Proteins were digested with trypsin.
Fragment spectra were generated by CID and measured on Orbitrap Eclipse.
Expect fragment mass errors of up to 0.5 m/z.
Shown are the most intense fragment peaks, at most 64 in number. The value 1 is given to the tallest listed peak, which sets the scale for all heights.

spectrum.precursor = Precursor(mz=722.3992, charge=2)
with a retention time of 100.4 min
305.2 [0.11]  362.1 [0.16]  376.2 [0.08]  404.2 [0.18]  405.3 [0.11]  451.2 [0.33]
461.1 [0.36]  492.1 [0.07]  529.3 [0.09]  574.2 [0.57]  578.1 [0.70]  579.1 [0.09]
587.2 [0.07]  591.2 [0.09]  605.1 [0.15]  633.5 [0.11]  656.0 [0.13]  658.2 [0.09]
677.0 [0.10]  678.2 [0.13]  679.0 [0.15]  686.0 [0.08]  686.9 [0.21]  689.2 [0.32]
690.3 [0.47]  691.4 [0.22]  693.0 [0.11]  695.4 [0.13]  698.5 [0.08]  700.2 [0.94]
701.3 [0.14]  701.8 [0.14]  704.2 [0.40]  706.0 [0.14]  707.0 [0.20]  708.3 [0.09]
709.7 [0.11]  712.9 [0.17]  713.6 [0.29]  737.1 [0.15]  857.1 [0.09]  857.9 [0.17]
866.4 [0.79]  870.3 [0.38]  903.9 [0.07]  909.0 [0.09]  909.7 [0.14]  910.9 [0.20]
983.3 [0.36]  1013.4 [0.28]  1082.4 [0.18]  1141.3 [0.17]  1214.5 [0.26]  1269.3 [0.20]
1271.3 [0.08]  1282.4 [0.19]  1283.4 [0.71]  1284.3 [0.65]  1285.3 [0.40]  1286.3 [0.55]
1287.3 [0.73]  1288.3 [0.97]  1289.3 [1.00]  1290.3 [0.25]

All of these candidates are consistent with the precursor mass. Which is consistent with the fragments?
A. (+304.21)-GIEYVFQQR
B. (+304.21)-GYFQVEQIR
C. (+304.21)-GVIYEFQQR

Final answer: C, (+304.21)-GVIYEFQQR.

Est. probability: 0.99
Matched peaks: y4 (578.1), y5 +E (707.0), y6 +Y (870.3), y7 +I (983.3), y7^2 (492.1), y8 +V (1082.4), b1 +(+304.21)-G (362.1), b2 +V (461.1), b3 +I (574.2), b4 +Y (737.1), b5 +E (866.4), b6 +F (1013.4), b7 +Q (1141.3), b8 +Q (1269.3), y4 iso1 (579.1)